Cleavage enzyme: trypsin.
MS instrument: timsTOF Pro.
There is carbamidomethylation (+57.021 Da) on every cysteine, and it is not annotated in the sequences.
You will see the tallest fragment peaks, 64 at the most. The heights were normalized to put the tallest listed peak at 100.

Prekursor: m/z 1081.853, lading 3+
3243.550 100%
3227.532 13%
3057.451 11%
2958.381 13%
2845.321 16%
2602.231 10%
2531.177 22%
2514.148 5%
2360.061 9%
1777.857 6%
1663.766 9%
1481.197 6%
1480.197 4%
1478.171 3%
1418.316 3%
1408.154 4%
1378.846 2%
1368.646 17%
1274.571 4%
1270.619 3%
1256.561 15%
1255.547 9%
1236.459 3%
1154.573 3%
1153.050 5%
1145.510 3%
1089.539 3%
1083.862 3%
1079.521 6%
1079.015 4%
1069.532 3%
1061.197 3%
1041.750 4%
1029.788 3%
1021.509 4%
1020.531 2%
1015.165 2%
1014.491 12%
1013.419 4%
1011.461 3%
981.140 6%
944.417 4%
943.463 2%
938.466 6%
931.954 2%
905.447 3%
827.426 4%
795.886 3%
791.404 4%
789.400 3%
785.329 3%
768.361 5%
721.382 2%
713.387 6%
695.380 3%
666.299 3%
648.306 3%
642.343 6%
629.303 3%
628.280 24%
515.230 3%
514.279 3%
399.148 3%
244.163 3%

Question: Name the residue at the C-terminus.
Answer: Lysine, symbol K.

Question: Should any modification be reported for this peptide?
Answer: Yes, it has oxidation on M13.

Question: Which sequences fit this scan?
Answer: SVVLDQANNFQAM(ox)TQLVIPEGDHFVDDPK - secure, 99%

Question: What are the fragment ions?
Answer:
244.16 → y2
515.23 → y9^2+
1255.55 → y11
628.28 → y11^2+
1368.65 → y12
905.45 → y16^2+
1014.49 → y18^2+
2531.18 → y22
2602.23 → y23
2845.32 → y25
2958.38 → y26
3057.45 → y27
514.28 → b5
642.34 → b6
713.39 → b7
827.43 → b8
1663.77 → b15
1011.46 → y9-H2O
1069.53 → y19-H2O^2+
2514.15 → y22-NH3
695.38 → b7-H2O
1270.62 → b12-NH3
3243.55 → precursor
399.15 → internal PEGD

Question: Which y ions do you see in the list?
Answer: y2, y9, y11, y12, y16, y18, y22, y23, y25, y26 and y27.

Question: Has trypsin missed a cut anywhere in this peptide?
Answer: No, none.

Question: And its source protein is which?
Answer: Complement C3 (LOC118939581, A0A8K9V090, Oncorhynchus mykiss), residues 76 to 104; it is shared, with other genes numbering 7.